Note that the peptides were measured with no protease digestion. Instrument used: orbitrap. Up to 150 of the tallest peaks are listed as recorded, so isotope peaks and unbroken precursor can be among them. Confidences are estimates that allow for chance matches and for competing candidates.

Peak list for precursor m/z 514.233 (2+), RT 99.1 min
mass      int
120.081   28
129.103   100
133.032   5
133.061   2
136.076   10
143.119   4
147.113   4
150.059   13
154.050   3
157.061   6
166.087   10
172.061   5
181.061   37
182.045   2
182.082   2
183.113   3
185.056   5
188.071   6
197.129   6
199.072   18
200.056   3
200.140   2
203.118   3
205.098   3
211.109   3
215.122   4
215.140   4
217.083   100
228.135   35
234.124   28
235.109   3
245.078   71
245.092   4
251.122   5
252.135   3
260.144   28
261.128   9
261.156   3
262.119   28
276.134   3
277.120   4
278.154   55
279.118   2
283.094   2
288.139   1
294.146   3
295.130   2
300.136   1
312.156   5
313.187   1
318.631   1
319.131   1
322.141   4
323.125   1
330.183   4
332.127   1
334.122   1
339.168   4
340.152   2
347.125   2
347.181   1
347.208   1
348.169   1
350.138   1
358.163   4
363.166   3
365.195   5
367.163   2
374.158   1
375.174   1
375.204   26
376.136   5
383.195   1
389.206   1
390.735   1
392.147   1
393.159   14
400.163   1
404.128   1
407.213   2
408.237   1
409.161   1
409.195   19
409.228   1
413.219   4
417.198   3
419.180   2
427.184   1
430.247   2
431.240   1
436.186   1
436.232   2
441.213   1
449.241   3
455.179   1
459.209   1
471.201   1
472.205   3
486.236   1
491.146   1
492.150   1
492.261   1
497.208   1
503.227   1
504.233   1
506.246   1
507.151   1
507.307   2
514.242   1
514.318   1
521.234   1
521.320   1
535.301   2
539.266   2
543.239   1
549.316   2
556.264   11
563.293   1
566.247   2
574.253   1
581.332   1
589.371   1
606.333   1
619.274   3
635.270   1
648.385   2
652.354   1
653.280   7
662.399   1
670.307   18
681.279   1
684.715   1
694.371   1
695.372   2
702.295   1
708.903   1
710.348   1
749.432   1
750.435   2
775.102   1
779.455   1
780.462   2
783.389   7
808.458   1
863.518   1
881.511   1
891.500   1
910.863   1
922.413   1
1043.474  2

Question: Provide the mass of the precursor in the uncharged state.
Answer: Neutral mass = 2 × (m/z − 1.00728) = 1026.451 Da.

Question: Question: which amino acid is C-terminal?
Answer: M, that is, methionine.

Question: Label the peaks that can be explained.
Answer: 150.059 [y1 +M] | 278.154 [y2 +K] | 409.195 [y3 +M] | 556.264 [y4 +F] | 670.307 [y5 +N] | 783.389 [y6 +I] | 245.078 [b2 +DE] | 358.163 [b3 +I] | 472.205 [b4 +N] | 619.274 [b5 +F] | 260.144 [y2-H2O] | 261.128 [y2-NH3] | 653.280 [y5-NH3] | 340.152 [b3-H2O] | 455.179 [b4-NH3] | 217.083 [a2] | 375.204 [int(INF)] | 393.159 [int(NFM)] | 407.213 [int(FMK)] | 506.246 [int(INFM)] | 120.081 [imm. F]

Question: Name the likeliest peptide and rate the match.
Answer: DEINFMKM - firm

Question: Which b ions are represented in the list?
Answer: b2, b3, b4 and b5.

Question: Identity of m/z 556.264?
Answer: The ion observed at m/z 556.264 is y4. It represents the last 4 residues (FMKM), charge 1+.

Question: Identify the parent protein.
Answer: Keratin, type II cytoskeletal 5 (KRT5, P13647), residues 298 to 305.